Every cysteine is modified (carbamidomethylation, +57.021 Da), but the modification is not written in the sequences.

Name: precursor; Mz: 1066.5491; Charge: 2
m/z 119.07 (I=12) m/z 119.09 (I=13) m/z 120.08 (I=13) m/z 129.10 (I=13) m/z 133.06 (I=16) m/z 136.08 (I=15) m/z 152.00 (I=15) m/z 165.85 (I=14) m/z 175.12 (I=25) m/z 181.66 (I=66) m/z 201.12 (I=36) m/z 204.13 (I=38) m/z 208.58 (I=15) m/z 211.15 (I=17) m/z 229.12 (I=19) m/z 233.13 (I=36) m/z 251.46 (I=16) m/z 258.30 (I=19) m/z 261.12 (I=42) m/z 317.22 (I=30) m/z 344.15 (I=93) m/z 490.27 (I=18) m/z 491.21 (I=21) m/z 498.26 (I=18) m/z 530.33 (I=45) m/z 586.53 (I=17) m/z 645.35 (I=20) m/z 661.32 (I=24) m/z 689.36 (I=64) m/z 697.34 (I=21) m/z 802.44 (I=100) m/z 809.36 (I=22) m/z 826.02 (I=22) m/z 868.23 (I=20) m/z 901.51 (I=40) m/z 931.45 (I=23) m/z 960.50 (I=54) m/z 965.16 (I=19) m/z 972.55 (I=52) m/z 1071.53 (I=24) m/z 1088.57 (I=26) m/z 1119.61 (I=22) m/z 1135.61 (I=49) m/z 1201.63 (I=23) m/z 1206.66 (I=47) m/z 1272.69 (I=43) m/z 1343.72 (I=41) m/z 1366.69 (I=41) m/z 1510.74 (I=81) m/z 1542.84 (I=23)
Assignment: YPLSEAQAALQSLDDGGVLGK (0.99)
Modified residues: none | Precursor mass error: +1.8 ppm | Intensity explained: 40% | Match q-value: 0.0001 | Source protein: Possible quinone oxidoreductase (NADPH:quinone oxidoreductase) (Zeta-crystallin) (Rv0149, P96826) | Residues: 297-317
Interpreted peaks: 344.15 LDD internal, 960.50 y10, 530.33 y6, 1272.69 y13, 261.12 b2, 1343.72 y14, 204.13 y2, 233.13 a2, 317.22 y3, 1088.57 y11, 1071.53 y11-NH3, 661.32 b6, 931.45 b9, 1201.63 y12, 1542.84 y16, 645.35 y7, 498.26 PLSEA internal, 136.08 imm. Y, 129.10 y1-H2O

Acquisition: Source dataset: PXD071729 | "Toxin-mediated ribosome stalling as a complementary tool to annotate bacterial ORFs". Sample: Mycobacterium tuberculosis H37Rv. The peptides come from proteins digested with trypsin. MS instrument: Orbitrap Eclipse.